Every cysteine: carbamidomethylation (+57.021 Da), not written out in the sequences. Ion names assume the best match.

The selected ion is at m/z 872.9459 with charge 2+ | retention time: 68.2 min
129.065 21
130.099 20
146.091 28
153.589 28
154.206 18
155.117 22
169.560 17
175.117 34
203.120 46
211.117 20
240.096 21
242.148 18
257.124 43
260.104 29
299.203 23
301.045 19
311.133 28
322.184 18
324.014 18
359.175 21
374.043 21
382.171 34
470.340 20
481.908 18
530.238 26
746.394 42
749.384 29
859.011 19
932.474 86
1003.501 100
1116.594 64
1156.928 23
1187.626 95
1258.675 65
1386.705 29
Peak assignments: 175.117 [y1], 322.184 [y2], 746.394 [y6], 932.474 [y7], 1003.501 [y8], 1116.594 [y9], 1187.626 [y10], 1258.675 [y11], 1386.705 [y12], 359.175 [b3], 749.384 [y13-NH3^2], 203.120 [a2], 257.124 [int(QQ)], 260.104 [int(MQ)]
Call: VMQQAALAWSTVHFR
Match probability: 99%
Molecular formula: C79H121N23O20S
Calculated mass: 1743.8879 Da
Mass error: -6.1 ppm
Share of listed intensity explained: 60%
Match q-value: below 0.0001
Organism: Nitrospira moscoviensis
Precursor neutral mass: 1743.877 Da

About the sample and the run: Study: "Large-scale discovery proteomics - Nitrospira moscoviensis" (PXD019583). The sample material stems from Nitrospira moscoviensis. Sample details: run type: fraction series; strain: M-1; genome: NZ_CP011801.1; material: cells; medium: NOB mineral salts medium with nitrite; setting: membrane bioreactor, steady state; extract: soluble protein fraction, high pH reversed-phase fractionated; fraction: high pH fraction 8. Proteins were proteolysed with trypsin. Data were collected on Q Exactive.